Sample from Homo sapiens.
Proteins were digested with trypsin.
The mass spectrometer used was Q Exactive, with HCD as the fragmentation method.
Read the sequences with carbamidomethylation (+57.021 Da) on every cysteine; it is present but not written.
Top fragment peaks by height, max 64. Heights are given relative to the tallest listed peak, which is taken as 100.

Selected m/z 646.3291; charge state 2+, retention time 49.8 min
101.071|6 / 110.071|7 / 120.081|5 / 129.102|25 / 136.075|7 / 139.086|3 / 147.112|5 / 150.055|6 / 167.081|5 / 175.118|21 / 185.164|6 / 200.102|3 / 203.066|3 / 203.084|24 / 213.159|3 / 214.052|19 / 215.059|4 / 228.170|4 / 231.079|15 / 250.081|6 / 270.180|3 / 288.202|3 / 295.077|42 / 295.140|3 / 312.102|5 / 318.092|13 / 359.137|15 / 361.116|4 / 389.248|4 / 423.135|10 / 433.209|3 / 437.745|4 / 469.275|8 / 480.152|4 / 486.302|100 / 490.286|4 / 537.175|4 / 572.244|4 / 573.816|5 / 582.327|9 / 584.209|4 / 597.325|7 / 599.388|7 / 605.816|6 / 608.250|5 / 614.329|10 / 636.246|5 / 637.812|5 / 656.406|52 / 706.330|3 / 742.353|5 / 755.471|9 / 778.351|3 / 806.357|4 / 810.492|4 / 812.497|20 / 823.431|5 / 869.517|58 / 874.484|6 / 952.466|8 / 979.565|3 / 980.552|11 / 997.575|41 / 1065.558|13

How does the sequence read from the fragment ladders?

The neutral mass of the precursor (m/z 646.3291, 2+) is 1290.644 Da.

y-ion ladder, read starting at the C-terminus, from H2O plus a proton (19.018):
y1 175.118: +156.100 = R
y2 288.202: +113.084 = L/I
y3 389.248: +101.046 = T
y4 486.302: +97.054 = P
y5 599.388: +113.086 = L/I
y6 656.406: +57.018 = G
y7 755.471: +99.065 = V
y8 812.497: +57.026 = G
y9 869.517: +57.020 = G
y10 997.575: +128.058 = Q
Between the last y ion and the whole peptide (MH+): 294.08 = tentatively M(+15.99) + M(+15.99)

b-ion ladder, read starting at the N-terminus, from a single proton (1.007):
b2 295.077: +294.070 = tentatively M(+15.99) + M(+15.99)
b3 423.135: +128.058 = Q
b4 480.152: +57.017 = G
b5 537.175: +57.023 = G
b6 636.246: +99.071 = V
b8 806.357: +170.111 = a gap that fits A + V, or G + L/I (order open)

Partial sequence: [294.070]QGGVGLPTLR. Each L may be isoleucine.

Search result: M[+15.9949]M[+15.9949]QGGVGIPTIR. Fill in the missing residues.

294.070 = M[+15.9949]M[+15.9949] (calculated 294.071)
The whole peptide comes to 1290.642 Da, against 1290.644 measured.

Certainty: 99%
Fragment annotation: immonium Q = 101.071 | y1+ = 175.118 | b2-CH4SO+ = 231.079 | VGI internal = 270.180 | y2+ = 288.202 | b2+ = 295.077 | b3-CH4SO+ = 359.137 | y3+ = 389.248 | b3+ = 423.135 | y4-NH3+ = 469.275 | b4+ = 480.152 | y4+ = 486.302 | y10-H2O++ = 490.286 | b5+ = 537.175 | b6-CH4SO+ = 572.244 | y5+ = 599.388 | a6+ = 608.250 | precursor-CH4SO++ = 614.329 | b6+ = 636.246 | precursor-NH3++ = 637.812 | y6+ = 656.406 | b8-CH4SO+ = 742.353 | y7+ = 755.471 | a8+ = 778.351 | b8+ = 806.357 | y8+ = 812.497 | y9+ = 869.517 | y10-H2O+ = 979.565 | y10-NH3+ = 980.552 | y10+ = 997.575